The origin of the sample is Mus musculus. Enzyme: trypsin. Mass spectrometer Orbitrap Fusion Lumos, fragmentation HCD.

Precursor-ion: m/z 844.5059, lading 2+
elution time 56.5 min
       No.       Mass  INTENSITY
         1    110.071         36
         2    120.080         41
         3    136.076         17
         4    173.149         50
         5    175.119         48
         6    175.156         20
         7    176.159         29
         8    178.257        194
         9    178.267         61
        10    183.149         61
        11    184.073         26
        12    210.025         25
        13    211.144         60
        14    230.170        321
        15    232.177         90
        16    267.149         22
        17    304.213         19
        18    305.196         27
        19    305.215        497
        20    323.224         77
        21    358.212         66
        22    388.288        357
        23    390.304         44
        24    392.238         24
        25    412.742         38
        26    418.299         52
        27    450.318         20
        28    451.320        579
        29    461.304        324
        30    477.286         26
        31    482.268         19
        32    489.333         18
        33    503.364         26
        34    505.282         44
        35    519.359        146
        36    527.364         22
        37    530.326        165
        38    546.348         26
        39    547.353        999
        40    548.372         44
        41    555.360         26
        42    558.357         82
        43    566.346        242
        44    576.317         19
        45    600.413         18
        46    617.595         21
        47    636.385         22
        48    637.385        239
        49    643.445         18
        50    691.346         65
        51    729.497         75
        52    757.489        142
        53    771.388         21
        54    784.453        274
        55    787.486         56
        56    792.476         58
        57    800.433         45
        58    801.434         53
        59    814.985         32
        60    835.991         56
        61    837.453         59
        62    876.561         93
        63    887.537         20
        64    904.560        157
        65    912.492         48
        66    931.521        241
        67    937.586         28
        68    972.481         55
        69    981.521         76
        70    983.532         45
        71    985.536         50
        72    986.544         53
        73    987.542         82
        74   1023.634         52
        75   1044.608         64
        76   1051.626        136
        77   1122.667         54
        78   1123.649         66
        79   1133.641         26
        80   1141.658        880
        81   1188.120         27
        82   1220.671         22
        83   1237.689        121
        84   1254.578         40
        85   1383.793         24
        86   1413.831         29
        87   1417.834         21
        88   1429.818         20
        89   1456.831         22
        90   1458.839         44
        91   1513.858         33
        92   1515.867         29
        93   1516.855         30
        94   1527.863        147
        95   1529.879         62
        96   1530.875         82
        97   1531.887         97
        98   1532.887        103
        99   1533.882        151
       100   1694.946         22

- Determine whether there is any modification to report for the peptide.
  Yes - a TMTpro tag on K2 and a TMTpro tag on K9.

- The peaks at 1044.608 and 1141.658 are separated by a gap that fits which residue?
  Observed difference: 97.050. Matching residue: proline (P). Residue mass: 97.053.

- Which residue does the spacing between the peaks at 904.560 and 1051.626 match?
  The step is 147.066; phenylalanine (F) has residue mass 147.068 and matches it.

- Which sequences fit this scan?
    NK[+304.2071]PLFFADK[+304.2071]: near certain

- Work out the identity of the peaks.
  120.080 (immonium F), 183.149 (internal-PL-CO), 211.144 (internal-PL), 305.215 (tag ion), 358.212 (internal-PLF), 451.320 (y1), 505.282 (internal-PLFF), 519.359 (a2), 530.326 (b2-NH3), 547.353 (b2), 566.346 (y2), 576.317 (internal-PLFFA), 637.385 (y3), 643.445 (internal-K[+304.2071]PL), 691.346 (internal-PLFFAD), 729.497 (a4), 757.489 (b4), 784.453 (y4), 787.486 (y8^2), 835.991 (precursor-NH3^2), 876.561 (a5), 887.537 (b5-NH3), 904.560 (b5), 931.521 (y5), 1023.634 (a6), 1044.608 (y6), 1051.626 (b6), 1122.667 (b7), 1123.649 (y7-H2O), 1141.658 (y7), 1220.671 (b8-NH3), 1237.689 (b8)